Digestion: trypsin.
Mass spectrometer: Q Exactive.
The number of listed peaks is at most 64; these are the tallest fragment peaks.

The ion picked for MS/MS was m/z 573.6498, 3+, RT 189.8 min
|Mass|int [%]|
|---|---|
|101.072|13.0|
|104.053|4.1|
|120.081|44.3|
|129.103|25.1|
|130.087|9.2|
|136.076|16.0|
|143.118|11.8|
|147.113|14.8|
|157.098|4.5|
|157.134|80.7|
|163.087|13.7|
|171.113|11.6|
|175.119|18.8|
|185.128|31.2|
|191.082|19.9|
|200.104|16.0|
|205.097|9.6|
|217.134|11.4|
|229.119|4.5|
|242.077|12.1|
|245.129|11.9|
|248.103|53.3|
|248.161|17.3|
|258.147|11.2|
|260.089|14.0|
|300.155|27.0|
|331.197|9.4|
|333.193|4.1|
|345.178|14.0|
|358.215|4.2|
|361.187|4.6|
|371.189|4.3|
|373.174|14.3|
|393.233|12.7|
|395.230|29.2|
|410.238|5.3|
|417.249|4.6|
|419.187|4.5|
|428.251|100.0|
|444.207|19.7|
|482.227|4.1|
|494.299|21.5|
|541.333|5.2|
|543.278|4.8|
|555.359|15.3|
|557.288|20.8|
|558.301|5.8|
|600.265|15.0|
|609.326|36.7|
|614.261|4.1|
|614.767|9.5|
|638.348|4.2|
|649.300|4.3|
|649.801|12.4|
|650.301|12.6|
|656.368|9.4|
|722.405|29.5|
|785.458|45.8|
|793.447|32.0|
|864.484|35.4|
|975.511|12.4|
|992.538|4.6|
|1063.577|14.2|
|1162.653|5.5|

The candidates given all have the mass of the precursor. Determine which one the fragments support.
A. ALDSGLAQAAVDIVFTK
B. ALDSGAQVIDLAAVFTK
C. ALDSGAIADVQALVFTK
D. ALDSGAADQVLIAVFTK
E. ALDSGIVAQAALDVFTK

E
In terms of matched b and y ions, the counts are 10 for A, 8 for B, 7 for C, 7 for D and 16 for E.

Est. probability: 0.99
Peak labels:
157.13 → a2
120.08 → immonium F
609.33 → y5
864.48 → y8
793.45 → y7
185.13 → b2
722.41 → y6
395.23 → y3
300.16 → b3
129.10 → y1-H2O
494.30 → y4
557.29 → b6
444.21 → b5
248.16 → y2
200.10 → internal AQ
147.11 → y1
373.17 → internal LDSG
1063.58 → y10
260.09 → internal DSG
101.07 → immonium Q
975.51 → y9-NH3
242.08 → internal DSG-H2O
143.12 → internal GI-CO
171.11 → internal GI
258.15 → internal SGI
656.37 → b7
130.09 → y1-NH3
1162.65 → y11
992.54 → y9
229.12 → internal LD
638.35 → b7-H2O